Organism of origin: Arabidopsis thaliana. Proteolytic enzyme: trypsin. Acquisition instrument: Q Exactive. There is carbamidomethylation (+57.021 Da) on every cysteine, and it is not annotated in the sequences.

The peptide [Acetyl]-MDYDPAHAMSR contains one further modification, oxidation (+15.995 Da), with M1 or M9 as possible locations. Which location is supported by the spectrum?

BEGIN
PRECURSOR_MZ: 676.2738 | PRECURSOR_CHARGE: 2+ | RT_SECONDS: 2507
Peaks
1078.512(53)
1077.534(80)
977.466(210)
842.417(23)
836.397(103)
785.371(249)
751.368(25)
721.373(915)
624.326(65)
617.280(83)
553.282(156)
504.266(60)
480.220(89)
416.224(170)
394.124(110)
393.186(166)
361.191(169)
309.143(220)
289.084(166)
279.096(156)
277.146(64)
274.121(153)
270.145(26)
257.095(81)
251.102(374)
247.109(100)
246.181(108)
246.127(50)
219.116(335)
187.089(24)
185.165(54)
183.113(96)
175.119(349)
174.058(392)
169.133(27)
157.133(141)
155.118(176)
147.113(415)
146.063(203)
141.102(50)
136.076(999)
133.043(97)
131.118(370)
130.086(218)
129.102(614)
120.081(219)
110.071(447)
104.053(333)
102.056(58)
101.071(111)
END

What is seen for b(1) at 174.058, y(5)^2+ at 309.143 and y(7) at 785.371 fits M9 and does not fit M1. Site: M9. Peptide: [Acetyl]-MDYDPAHAM[Oxidation]SR.

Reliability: 0.99
Interpreted peaks: Imm-Y 136.076 | y(7)-CH4SO 721.373 | Imm-H 110.071 | b(1) 174.058 | y(1) 175.119 | Imm-M 104.053 | y(7) 785.371 | y(5)^2+ 309.143 | a(1) 146.063 | y(4)-CH4SO 416.224 | y(7)-CH4SO^2+ 361.191 | b(2) 289.084 | y(7)^2+ 393.186 | y(5)-CH4SO 553.282 | DYD internal 394.124 | y(8)-CH4SO 836.397 | y(4) 480.220 | y(5) 617.280 | y(5)-CH4SO^2+ 277.146